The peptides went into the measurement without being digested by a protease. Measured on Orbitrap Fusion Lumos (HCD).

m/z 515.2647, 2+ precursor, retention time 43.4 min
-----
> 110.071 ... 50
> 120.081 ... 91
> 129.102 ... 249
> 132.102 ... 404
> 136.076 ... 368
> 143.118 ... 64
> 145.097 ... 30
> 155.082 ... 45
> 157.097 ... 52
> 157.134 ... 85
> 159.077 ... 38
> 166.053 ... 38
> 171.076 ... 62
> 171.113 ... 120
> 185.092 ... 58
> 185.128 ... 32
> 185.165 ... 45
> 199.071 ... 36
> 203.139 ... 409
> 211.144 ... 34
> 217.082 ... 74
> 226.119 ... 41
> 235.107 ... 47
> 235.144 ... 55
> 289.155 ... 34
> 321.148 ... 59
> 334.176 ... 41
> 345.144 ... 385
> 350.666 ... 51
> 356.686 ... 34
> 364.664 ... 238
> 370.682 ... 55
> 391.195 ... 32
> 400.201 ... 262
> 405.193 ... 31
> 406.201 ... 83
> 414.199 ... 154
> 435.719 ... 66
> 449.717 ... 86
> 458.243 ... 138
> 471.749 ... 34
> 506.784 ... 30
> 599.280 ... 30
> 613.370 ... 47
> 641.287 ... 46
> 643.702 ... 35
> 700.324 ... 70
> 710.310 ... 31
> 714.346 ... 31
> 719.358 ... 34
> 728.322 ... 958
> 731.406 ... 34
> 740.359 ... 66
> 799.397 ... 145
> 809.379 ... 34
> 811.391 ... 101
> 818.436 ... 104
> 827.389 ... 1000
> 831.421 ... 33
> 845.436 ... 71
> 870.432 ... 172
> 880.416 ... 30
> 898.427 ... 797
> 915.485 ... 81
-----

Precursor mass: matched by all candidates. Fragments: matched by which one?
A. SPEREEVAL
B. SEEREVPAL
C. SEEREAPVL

A, SPEREEVAL.

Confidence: 99%
Fragment annotation:
mz,ion
132.102,y1
143.118,VA-CO internal
157.097,a2
171.113,VA internal
185.092,b2
185.128,y2-H2O
203.139,y2
364.664,b6++
405.193,b7-H2O++
414.199,b7++
449.717,b8++
471.749,y8++
599.280,b5
641.287,PEREE internal
700.324,a6
710.310,b6-H2O
728.322,b6
740.359,PEREEV internal
799.397,a7
809.379,b7-H2O
827.389,b7
845.436,y7
870.432,a8
880.416,b8-H2O
898.427,b8